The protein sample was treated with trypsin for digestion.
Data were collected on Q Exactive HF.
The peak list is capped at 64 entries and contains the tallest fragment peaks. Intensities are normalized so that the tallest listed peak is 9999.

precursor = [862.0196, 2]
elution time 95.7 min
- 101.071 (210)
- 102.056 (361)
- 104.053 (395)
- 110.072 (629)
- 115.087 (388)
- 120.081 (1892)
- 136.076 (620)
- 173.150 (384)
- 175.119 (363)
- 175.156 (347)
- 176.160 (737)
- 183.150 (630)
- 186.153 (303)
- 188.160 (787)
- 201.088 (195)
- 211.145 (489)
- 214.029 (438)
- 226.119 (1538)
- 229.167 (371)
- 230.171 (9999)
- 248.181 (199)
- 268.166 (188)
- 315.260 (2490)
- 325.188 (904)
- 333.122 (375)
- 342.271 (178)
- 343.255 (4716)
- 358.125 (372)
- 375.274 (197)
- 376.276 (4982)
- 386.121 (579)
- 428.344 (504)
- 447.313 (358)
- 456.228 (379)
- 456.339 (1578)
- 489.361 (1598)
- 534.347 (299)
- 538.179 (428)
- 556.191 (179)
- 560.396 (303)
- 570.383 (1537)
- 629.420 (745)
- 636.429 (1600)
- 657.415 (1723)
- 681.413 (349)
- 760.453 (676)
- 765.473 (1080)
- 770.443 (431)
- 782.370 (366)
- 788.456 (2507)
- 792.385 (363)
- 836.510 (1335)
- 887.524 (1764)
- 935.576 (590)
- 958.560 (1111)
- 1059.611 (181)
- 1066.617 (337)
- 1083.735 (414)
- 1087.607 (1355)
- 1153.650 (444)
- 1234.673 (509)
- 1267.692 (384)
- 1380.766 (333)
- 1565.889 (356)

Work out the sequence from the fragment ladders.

Taking the precursor at m/z 862.0196 with its charge of 2+, we get a neutral mass of 1722.025 Da.

y ions read from the C-terminal end; the starting point is water plus a proton (19.018):
y1 376.276: +357.258 = K(+229.16)
y2 489.361: +113.085 = L/I
y3 636.429: +147.068 = F
y4 765.473: +129.044 = E
y5 836.510: +71.037 = A
y6 935.576: +99.066 = V
y7 1066.617: +131.041 = M
y8 1153.650: +87.033 = S
y9 1267.692: +114.042 = N
y10 1380.766: +113.074 = L/I
MH+ - last y ion: 342.27 = L/I with the terminal +229.16

Here is the b series, read from the N-terminus and starting from a proton (1.007):
b1 343.255: +342.248 = L/I with the terminal +229.16
b2 456.339: +113.084 = L/I
b3 570.383: +114.044 = N
b4 657.415: +87.032 = S
b5 788.456: +131.041 = M
b6 887.524: +99.068 = V
b7 958.560: +71.036 = A
b8 1087.607: +129.047 = E
b9 1234.673: +147.066 = F
Delta mass, final b ion to full peptide (MH+ minus water): 470.35 = a gap that fits K(+229.16) + L/I (order open)

Match = (+229.16)-LINSMVAEFLK(+229.16), mass (calc.) = 1722.016 Da. The ladders do not distinguish L from I.

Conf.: 99%
Fragment annotation: 376.276 [y1+ +K(+229.16)] | 489.361 [y2+ +L] | 636.429 [y3+ +F] | 765.473 [y4+ +E] | 836.510 [y5+ +A] | 935.576 [y6+ +V] | 1066.617 [y7+ +M] | 1153.650 [y8+ +S] | 1267.692 [y9+ +N] | 1380.766 [y10+ +I] | 343.255 [b1+ +(+229.16)-L] | 456.339 [b2+ +I] | 570.383 [b3+ +N] | 657.415 [b4+ +S] | 788.456 [b5+ +M] | 887.524 [b6+ +V] | 958.560 [b7+ +A] | 1087.607 [b8+ +E] | 1234.673 [b9+ +F] | 770.443 [b5-H2O+] | 315.260 [a1+] | 428.344 [a2+] | 629.420 [a4+] | 1059.611 [a8+] | 201.088 [internal AE] | 333.122 [internal NSM] | 102.056 [imm. E] | 104.053 [imm. M] | 120.081 [imm. F] | 230.171 [cleaved tag]